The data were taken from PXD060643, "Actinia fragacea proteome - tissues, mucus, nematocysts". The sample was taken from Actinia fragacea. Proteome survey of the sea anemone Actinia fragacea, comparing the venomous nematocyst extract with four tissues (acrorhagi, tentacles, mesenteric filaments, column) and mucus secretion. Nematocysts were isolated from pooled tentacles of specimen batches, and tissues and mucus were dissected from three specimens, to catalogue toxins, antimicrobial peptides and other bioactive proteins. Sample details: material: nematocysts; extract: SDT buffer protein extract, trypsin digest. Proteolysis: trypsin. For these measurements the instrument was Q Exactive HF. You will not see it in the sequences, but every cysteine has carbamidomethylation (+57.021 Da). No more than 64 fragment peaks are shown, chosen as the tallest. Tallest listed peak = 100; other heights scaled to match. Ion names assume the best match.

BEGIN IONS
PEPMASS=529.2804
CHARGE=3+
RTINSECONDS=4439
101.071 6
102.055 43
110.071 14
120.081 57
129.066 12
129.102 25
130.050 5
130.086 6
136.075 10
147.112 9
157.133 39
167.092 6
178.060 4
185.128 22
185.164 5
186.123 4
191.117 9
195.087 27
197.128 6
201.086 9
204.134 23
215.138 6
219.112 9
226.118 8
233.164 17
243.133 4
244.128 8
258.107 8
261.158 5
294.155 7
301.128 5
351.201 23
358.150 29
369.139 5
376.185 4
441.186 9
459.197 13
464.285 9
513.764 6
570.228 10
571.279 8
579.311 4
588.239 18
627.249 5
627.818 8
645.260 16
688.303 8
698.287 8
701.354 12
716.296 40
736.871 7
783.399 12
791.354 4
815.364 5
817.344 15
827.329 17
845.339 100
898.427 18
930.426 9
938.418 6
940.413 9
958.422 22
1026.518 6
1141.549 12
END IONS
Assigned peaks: y1 147.11 | y2 204.13 | y3 351.20 | y4 464.29 | y5 579.31 | y7 783.40 | y8 898.43 | y9 1026.52 | y9++ 513.76 | y10 1141.55 | y10++ 571.28 | y11++ 627.82 | y12++ 701.35 | y13++ 736.87 | b2 185.13 | y1-H2O 129.10 | y1-NH3 130.09 | y2-H2O 186.12 | a2 157.13 | int. FLD 376.19 | F immonium 120.08
Shortlist:
  LAFLDKDGFDIFGK - firm, 99%
Mods: none | Explained intensity: 35% | Bonds covered: 12 of 13 | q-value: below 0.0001 | Neutral mass: 1584.819 Da